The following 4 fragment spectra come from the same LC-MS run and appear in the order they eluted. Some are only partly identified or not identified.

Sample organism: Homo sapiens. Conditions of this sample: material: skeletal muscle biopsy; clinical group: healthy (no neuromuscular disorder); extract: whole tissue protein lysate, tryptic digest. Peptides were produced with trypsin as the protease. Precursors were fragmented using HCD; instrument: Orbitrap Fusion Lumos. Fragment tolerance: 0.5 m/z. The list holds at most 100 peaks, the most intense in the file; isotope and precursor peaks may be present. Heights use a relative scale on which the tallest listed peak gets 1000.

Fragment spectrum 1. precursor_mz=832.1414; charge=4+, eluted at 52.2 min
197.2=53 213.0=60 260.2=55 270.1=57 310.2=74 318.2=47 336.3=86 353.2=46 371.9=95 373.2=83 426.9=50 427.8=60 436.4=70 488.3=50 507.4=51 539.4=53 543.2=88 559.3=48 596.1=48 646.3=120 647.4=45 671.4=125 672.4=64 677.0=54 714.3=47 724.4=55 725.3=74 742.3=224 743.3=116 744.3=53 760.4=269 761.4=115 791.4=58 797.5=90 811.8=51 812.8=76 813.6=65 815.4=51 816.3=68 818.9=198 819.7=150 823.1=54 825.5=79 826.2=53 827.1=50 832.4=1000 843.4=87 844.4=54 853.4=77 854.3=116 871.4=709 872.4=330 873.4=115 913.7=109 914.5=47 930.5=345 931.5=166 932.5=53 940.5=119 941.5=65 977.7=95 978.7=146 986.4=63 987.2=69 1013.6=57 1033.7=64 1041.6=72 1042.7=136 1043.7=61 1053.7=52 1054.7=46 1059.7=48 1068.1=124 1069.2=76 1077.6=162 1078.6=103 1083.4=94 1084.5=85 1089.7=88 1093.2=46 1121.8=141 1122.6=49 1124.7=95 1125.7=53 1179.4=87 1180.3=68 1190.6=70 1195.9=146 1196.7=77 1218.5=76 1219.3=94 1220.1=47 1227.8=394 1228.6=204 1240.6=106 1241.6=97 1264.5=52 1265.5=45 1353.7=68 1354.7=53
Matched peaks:
260.2,y2
336.3,b5^2+
373.2,y3
436.4,b7^2+
488.3,y4
539.4,y10^2+
543.2,b4
559.3,y5
646.3,y6
647.4,y6 13C
671.4,b5
672.4,b5 13C
714.3,a6
725.3,b6-17
742.3,b6
743.3,b6 13C
760.4,y7
761.4,y7 13C
843.4,b15^2+ or a7
853.4,b7-18
854.3,b7-17
871.4,b7
872.4,b7 13C
913.7,y17^2+
930.5,y9
931.5,y9 13C
986.4,b18^2+
1042.7,y19^2+
1068.1,b19^2+
1077.6,y10
1078.6,y10 13C
1083.4,b9
1093.2,y20^2+
1121.8,y21^2+
1124.7,b20^2+
1179.4,y22^2+
1190.6,y11
1227.8,y23^2+
1353.7,y12
1354.7,y12 13C
Best hit: QREEQAEPDGTEEADKSAYLM(ox)GLNSADLLK picked at isotope +1
Confidence: 85%
Lower-ranked matches: another sequence or form (confidence 15%)
Bonds covered: 19 of 29

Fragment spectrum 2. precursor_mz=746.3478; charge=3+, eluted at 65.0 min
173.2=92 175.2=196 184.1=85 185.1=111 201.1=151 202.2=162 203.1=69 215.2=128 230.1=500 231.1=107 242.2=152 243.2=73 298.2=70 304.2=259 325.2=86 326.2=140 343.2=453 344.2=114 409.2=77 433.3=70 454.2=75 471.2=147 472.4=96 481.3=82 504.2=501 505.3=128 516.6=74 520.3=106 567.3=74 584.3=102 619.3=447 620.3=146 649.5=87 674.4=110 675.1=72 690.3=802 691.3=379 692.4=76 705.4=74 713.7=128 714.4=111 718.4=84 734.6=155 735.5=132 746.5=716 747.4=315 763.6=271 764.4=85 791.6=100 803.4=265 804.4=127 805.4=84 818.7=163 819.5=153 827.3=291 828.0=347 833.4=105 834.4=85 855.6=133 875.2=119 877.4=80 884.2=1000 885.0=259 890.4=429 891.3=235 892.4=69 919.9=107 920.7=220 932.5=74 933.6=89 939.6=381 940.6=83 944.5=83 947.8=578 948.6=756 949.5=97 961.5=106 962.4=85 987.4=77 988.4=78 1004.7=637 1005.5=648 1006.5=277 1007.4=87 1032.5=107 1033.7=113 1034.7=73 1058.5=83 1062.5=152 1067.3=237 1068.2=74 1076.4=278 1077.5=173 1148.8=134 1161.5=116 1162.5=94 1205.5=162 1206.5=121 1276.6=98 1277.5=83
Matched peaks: no assignments
Best hit: not identified

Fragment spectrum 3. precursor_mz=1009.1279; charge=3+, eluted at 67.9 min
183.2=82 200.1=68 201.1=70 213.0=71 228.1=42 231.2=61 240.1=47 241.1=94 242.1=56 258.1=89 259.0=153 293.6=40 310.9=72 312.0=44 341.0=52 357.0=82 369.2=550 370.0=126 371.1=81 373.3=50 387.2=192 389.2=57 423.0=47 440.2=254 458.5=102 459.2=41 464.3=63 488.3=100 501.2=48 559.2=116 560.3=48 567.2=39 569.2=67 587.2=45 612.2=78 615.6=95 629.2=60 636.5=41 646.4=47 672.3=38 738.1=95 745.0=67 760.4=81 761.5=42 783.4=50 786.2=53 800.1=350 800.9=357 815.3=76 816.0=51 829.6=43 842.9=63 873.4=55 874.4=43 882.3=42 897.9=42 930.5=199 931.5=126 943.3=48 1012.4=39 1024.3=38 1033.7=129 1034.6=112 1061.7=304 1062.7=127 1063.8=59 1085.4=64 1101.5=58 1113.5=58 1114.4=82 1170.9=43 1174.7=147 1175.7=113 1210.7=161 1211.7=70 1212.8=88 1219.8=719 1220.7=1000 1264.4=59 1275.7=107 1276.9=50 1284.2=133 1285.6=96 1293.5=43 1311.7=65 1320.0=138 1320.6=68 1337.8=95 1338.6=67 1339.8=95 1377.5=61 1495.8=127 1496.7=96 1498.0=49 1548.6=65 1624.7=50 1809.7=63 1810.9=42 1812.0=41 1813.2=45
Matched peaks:
231.2,a2
241.1,b2-18
259.0,b2
369.2,b3-18
370.0,b3-18 13C
373.3,y3
387.2,b3
440.2,b4-18
488.3,y4
559.2,y5
560.3,y5 13C
569.2,b5-18
587.2,b5
646.4,y6
760.4,y7
761.5,y7 13C
800.1,b15-18^2+
873.4,y8
930.5,y9
931.5,y9 13C
1061.7,y10
1062.7,y10 13C
1113.5,y21^2+
1174.7,y11
1175.7,y11 13C
1210.7,y23-18^2+
1219.8,y23^2+
1284.2,y24^2+
1320.0,y25^2+
1337.8,y12
1338.6,y12 13C
1495.8,y14
1496.7,y14 13C
Best hit: EEQAEPDGTEEADKSAYLMGLNSADLLK picked at isotope +1
Confidence: 80%
Lower-ranked matches: another sequence or form (confidence 20%)

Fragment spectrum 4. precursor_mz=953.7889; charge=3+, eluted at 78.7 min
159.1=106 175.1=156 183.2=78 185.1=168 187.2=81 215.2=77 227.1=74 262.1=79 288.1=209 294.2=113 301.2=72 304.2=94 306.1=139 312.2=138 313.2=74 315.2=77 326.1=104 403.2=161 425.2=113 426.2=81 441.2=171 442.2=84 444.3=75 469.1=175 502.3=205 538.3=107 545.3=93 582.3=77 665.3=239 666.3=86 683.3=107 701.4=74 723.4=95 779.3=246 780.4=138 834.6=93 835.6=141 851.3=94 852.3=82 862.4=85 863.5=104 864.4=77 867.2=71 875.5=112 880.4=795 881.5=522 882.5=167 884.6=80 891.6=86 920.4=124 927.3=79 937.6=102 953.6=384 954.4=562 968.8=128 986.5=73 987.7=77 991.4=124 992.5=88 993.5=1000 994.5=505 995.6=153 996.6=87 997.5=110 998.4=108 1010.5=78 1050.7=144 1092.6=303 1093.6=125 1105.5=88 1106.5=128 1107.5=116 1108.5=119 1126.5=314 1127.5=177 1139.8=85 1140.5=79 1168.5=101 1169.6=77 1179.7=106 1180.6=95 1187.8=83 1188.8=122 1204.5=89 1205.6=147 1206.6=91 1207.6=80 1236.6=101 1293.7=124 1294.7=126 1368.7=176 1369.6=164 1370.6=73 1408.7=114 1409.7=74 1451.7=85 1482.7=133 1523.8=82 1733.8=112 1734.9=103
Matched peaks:
159.1,imm. W
175.1,y1
185.1,b2-18
288.1,b3-18
304.2,y2
306.1,b3
403.2,y3
469.1,b4
502.3,y4
582.3,b5
665.3,y5
666.3,y5 13C
683.3,b6
779.3,y6
780.4,y6 13C
851.3,b7-18
862.4,y7-18
863.5,y7-17
875.5,b16-18^2+
880.4,y7
881.5,y7 13C
884.6,b16^2+
993.5,y8
994.5,y8 13C
997.5,b8
1092.6,y9
1093.6,y9 13C
1108.5,b9-18
1126.5,b9
1127.5,b9 13C
1139.8,y20^2+
1179.7,y10
1180.6,y10 13C
1205.6,b10-18
1206.6,b10-18 13C
1236.6,y11
1293.7,y12
1294.7,y12 13C
1408.7,y13
1409.7,y13 13C
1451.7,b12
1523.8,y14
1733.8,y16
1734.9,y16 13C
Best hit: DSCYLTWKEPLDDGGSVITNYVVER
Confidence: 99%
Bonds covered: 20 of 24 | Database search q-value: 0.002